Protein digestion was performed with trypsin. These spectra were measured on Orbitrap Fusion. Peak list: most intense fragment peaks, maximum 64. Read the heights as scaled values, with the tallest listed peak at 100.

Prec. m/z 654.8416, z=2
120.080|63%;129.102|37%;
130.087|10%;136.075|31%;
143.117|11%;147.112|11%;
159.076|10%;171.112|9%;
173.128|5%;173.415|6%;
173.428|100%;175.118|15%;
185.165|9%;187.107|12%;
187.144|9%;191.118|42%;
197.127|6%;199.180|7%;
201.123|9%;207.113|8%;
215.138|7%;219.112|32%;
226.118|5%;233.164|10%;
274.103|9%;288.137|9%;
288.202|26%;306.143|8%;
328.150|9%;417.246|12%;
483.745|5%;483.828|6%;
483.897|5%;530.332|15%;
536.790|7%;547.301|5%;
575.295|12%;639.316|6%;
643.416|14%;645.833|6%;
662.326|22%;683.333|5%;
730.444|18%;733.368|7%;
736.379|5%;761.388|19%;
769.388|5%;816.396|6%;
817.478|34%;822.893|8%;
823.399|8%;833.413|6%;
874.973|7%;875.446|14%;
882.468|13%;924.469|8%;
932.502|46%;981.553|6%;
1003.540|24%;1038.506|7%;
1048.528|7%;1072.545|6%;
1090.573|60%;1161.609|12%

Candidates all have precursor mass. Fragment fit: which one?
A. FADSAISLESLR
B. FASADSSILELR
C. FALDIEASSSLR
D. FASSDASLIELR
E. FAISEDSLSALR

(B)
Matches (b and y ions) = 6 for A, 13 for B, 5 for C, 11 for D and 5 for E.

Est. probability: 99%
Matched peaks: 120.080 -> immonium F, 159.076 -> internal AS, 173.128 -> internal SI-CO, 175.118 -> y1+, 191.118 -> a2+, 201.123 -> internal SI, 219.112 -> b2+, 274.103 -> internal SAD, 288.137 -> b3-H2O+, 288.202 -> y2+, 306.143 -> b3+, 417.246 -> y3+, 530.332 -> y4+, 536.790 -> y10-H2O++, 643.416 -> y5+, 645.833 -> parent-H2O++, 730.444 -> y6+, 817.478 -> y7+, 932.502 -> y8+, 1003.540 -> y9+, 1090.573 -> y10+, 1161.609 -> y11+